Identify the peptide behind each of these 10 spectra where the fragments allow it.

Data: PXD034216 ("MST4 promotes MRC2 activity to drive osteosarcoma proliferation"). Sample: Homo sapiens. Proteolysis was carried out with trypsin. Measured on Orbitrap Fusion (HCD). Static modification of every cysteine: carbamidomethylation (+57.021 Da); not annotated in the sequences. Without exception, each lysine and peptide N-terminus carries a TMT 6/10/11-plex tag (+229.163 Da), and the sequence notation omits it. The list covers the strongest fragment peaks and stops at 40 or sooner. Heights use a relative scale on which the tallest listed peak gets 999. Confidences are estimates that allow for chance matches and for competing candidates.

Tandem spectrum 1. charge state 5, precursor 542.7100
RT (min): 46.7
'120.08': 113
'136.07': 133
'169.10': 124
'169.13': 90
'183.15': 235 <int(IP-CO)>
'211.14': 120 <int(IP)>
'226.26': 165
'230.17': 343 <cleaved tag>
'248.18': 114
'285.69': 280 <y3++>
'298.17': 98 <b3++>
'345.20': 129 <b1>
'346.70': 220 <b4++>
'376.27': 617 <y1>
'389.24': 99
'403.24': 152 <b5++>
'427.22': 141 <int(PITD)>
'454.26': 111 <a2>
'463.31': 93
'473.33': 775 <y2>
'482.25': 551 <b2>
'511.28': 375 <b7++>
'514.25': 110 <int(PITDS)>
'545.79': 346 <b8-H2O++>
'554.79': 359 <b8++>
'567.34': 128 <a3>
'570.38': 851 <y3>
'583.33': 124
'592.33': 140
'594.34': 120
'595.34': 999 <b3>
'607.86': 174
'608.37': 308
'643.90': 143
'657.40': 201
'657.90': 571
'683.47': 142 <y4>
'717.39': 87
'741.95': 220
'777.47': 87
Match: DHIPITDSPVVVQQHMLPPK
How sure: 0.99
Protein's organism: Homo sapiens
Residues whose order the peaks leave open: T6-D7, P9-M16

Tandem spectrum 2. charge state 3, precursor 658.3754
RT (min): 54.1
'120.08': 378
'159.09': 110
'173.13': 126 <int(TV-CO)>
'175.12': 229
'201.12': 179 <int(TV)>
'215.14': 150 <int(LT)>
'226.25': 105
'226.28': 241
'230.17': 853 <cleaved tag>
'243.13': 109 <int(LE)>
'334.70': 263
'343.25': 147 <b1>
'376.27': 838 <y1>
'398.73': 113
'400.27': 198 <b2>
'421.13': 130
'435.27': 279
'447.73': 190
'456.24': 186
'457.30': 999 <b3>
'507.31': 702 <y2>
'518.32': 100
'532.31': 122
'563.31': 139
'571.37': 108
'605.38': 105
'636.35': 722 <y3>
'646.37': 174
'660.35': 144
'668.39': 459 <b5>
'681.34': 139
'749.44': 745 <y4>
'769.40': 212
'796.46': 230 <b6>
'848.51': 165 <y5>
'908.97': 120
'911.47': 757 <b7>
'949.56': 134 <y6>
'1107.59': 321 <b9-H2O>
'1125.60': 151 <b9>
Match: LGGPNQDLTVLEMK
How sure: 0.99
Protein's organism: Homo sapiens
Residues whose order the peaks leave open: P4-N5

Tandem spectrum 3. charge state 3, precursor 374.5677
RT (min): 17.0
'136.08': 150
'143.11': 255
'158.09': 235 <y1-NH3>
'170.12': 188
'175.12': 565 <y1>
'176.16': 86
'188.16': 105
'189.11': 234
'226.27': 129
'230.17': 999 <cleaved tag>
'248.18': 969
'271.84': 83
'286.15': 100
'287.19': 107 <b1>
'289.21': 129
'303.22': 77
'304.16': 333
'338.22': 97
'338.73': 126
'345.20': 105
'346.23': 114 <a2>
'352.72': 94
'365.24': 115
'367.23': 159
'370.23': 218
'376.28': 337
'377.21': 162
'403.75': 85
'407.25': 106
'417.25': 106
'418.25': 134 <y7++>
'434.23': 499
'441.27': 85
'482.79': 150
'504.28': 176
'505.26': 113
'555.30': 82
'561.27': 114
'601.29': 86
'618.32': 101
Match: GSILSFLR
How sure: 0.80

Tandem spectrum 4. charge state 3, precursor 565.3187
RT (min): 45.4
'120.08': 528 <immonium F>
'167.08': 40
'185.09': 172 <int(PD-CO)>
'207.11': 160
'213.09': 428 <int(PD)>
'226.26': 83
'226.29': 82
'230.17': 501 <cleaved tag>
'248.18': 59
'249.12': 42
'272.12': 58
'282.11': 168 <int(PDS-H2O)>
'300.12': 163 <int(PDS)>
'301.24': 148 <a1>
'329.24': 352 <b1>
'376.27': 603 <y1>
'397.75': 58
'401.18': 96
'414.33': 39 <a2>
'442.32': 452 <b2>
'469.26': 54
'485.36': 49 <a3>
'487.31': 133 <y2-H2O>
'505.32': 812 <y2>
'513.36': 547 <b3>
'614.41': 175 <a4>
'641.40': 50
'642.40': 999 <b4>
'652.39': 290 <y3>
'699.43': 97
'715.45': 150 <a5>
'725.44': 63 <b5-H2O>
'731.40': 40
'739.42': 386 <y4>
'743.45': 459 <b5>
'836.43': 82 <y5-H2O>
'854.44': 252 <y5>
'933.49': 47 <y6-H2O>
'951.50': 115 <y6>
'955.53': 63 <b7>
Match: VLAETPDSFEK
How sure: 0.99
Protein's organism: Homo sapiens
Residues whose order the peaks leave open: none

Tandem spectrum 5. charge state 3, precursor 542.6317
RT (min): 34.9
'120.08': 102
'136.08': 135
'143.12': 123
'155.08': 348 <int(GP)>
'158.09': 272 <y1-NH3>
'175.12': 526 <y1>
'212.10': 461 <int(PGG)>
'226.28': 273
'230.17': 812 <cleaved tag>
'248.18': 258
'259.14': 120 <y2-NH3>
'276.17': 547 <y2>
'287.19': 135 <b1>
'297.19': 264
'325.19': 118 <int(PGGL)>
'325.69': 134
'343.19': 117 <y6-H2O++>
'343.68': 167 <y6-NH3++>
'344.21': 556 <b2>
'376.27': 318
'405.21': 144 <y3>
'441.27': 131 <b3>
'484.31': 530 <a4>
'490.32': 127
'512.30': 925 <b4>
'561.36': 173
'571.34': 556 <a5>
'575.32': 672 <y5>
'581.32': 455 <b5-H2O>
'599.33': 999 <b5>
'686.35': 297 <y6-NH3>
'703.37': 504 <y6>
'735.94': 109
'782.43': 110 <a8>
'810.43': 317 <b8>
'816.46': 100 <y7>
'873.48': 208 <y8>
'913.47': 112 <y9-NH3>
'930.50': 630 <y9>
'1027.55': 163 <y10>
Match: GGPASPGGLQGLETR
How sure: 0.99
Protein's organism: Homo sapiens
Residues whose order the peaks leave open: G11-L12

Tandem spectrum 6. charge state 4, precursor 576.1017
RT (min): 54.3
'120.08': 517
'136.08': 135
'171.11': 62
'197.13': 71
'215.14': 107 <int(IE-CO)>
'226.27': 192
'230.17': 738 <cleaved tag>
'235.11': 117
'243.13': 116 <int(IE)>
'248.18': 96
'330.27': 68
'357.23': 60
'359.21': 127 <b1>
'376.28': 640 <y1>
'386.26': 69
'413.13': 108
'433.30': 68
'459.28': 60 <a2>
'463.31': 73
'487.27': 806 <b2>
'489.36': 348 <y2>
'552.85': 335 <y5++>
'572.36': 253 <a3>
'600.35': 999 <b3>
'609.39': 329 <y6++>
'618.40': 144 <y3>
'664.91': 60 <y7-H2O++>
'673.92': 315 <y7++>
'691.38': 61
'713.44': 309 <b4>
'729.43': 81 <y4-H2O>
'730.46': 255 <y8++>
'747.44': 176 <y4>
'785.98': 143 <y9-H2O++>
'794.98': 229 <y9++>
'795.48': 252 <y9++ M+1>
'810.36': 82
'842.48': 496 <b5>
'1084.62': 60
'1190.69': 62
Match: EQIIELELKEEIK
How sure: 0.99
Protein's organism: Homo sapiens
Residues whose order the peaks leave open: none

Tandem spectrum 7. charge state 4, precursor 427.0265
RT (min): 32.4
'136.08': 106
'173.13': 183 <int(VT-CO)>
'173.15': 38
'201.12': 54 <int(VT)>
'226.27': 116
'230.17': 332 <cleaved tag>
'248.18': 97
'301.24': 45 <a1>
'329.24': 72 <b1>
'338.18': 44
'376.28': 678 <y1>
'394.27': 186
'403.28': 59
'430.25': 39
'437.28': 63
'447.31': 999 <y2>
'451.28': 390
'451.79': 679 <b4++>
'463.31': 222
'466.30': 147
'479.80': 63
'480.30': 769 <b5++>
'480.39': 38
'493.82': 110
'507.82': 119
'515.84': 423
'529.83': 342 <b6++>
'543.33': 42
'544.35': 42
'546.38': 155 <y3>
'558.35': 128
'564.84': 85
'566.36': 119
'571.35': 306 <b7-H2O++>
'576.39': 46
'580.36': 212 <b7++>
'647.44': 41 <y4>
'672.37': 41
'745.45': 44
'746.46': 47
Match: VTKDGVTVAK
How sure: 0.99
Protein's organism: Homo sapiens
Residues whose order the peaks leave open: T2-D4

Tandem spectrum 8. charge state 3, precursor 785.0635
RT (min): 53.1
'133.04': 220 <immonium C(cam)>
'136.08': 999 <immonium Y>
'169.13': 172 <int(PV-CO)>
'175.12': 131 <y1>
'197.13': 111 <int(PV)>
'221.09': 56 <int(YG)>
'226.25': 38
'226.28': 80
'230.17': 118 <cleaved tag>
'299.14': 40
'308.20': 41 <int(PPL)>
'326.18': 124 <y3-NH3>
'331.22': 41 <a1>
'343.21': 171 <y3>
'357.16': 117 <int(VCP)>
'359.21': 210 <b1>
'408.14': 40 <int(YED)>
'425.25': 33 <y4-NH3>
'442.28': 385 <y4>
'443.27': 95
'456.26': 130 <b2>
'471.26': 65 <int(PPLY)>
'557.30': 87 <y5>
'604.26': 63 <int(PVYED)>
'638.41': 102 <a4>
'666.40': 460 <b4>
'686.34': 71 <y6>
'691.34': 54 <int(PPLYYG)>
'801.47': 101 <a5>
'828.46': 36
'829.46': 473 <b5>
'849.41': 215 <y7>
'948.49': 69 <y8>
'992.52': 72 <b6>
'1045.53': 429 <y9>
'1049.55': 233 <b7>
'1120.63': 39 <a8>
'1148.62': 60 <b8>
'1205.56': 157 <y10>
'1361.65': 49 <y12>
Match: EPPLYYGVCPVYEDVPAR
How sure: 0.99
Protein's organism: Homo sapiens
Residues whose order the peaks leave open: P3-L4, P16-A17

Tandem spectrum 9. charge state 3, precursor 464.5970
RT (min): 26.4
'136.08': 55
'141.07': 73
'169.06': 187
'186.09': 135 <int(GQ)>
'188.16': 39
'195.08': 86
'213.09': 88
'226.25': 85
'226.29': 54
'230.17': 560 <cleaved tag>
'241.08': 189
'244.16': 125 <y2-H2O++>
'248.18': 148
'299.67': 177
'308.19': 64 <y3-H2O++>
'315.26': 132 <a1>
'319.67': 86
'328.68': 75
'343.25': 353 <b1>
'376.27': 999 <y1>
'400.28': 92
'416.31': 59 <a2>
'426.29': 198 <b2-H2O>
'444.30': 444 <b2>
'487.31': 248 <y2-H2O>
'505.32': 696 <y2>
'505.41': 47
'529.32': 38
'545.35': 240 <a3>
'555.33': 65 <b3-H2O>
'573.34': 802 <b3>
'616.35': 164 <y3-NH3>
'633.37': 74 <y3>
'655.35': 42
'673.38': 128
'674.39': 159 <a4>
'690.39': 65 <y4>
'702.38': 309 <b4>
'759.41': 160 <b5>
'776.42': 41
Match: LTEEGQEK
How sure: 0.99
Protein's organism: Homo sapiens
Residues whose order the peaks leave open: none

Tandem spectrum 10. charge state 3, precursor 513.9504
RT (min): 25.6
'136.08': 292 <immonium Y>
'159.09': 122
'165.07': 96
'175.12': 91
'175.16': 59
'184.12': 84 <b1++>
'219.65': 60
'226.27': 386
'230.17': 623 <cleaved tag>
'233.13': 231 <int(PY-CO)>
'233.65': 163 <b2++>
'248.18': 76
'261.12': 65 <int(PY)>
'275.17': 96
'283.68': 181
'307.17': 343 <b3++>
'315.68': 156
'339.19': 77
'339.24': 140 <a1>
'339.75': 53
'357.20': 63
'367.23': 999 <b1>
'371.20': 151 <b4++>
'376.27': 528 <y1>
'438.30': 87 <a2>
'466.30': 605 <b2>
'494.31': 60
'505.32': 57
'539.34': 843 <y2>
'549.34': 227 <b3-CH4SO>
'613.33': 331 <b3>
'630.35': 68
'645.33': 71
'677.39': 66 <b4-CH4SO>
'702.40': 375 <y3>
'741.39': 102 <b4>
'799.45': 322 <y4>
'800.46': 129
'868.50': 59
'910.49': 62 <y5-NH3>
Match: HVM[Oxidation]QPYYK
How sure: 0.99
Protein's organism: Homo sapiens
Residues whose order the peaks leave open: none